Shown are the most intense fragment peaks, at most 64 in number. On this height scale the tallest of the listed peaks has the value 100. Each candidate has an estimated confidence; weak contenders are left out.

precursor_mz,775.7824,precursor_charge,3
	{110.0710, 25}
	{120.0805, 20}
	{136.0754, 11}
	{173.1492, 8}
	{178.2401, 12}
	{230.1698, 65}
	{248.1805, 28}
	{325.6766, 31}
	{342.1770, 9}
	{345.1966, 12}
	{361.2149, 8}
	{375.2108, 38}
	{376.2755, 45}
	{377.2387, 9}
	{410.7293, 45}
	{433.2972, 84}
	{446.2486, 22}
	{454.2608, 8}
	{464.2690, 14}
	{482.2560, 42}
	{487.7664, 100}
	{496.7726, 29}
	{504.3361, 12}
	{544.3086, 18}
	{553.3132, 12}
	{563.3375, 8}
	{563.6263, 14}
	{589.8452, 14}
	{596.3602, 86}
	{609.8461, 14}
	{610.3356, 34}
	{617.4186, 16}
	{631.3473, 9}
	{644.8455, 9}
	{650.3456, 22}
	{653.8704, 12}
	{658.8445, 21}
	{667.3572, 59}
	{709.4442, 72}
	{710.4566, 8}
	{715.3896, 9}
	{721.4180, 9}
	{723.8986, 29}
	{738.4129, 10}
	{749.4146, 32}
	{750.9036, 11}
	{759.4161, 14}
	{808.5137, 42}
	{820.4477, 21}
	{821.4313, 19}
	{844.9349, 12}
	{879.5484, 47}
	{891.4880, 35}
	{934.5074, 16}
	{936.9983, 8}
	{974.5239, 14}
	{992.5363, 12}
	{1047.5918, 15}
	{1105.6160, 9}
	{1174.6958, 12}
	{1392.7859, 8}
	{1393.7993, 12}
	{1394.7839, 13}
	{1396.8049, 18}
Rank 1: [TMT6plex]-DHPAVAATLNNLAVLYGK[TMT6plex] - very strong, 99%
PTMs: a TMT 6/10/11-plex tag on the N-terminus and a TMT 6/10/11-plex tag on K18
Share of listed intensity explained: 77%
Bond coverage: 16 of 17
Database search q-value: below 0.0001
Fragment ions: H immonium (110.0710), Y immonium (136.0754), intact tag (230.1698), b4 2+ (325.6766), internal LNN (342.1770), b1 (345.1966), b5 2+ (375.2108), y1 (376.2755), b6 2+ (410.7293), y2 (433.2972), b7 2+ (446.2486), a2 (454.2608), b2 (482.2560), b8-H2O 2+ (487.7664), b8 2+ (496.7726), b9-H2O 2+ (544.3086), b9 2+ (553.3132), y3 (596.3602), b10 2+ (610.3356), b4 (650.3456), b11-NH3 2+ (658.8445), b11 2+ (667.3572), y4 (709.4442), b12-NH3 2+ (715.3896), a5 (721.4180), b12 2+ (723.8986), b5 (749.4146), b13-NH3 2+ (750.9036), b13 2+ (759.4161), y5 (808.5137), b6 (820.4477), y6 (879.5484), b7 (891.4880), b8-H2O (974.5239), b8 (992.5363), b9 (1105.6160)

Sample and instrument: The sample analysed here came from Felis catus. The sample: material: kidney medulla. Peptides were produced with trypsin as the protease. Measurements were performed with Orbitrap Fusion Lumos as the instrument.